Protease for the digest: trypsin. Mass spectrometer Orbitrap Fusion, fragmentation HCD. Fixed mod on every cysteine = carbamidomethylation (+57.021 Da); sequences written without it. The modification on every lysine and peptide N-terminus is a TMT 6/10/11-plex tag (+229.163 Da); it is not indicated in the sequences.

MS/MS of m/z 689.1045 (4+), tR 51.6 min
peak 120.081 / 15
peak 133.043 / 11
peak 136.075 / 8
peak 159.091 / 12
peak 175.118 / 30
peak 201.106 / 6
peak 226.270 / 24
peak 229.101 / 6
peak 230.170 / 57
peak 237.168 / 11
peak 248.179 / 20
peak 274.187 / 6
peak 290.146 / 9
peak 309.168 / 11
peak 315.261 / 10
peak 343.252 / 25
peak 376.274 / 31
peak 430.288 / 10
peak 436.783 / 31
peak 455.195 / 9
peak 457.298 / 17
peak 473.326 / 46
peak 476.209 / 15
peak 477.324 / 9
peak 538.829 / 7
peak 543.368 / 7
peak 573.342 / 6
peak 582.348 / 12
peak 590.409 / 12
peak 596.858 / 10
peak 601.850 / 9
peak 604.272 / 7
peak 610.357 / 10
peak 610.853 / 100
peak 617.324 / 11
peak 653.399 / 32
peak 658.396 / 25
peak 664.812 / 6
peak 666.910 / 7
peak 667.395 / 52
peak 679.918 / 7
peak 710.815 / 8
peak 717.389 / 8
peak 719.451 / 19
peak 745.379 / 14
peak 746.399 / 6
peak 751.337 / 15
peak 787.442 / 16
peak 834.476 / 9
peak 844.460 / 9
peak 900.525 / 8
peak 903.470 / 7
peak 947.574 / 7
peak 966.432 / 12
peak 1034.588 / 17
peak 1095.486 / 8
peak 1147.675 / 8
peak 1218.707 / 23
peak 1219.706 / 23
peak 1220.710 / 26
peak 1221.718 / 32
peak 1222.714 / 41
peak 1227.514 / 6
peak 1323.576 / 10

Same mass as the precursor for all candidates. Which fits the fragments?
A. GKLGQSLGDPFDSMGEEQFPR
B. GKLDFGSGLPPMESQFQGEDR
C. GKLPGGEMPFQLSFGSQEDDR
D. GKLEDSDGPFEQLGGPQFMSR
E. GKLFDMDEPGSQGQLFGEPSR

Pick B, GKLDFGSGLPPMESQFQGEDR. b and y ions matched to peaks: 1 for A, 15 for B, 2 for C, 1 for D and 2 for E.

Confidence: confident
Labelled peaks: {"120.08": "F immonium", "175.12": "y(1)", "230.17": "intact tag", "290.15": "y(2)", "436.78": "b(4)^2+", "455.20": "PPME internal", "476.21": "y(4)", "538.83": "b(6)^2+", "573.34": "b(7)-H2O^2+", "582.35": "b(7)^2+", "601.85": "b(8)-H2O^2+", "604.27": "y(5)", "610.85": "b(8)^2+", "658.40": "b(9)-H2O^2+", "667.40": "b(9)^2+", "710.82": "y(12)^2+", "751.34": "y(6)", "966.43": "y(8)", "1095.49": "y(9)", "1220.71": "b(8)", "1221.72": "b(8) 13C", "1222.71": "b(8) 13C2", "1323.58": "y(11)"}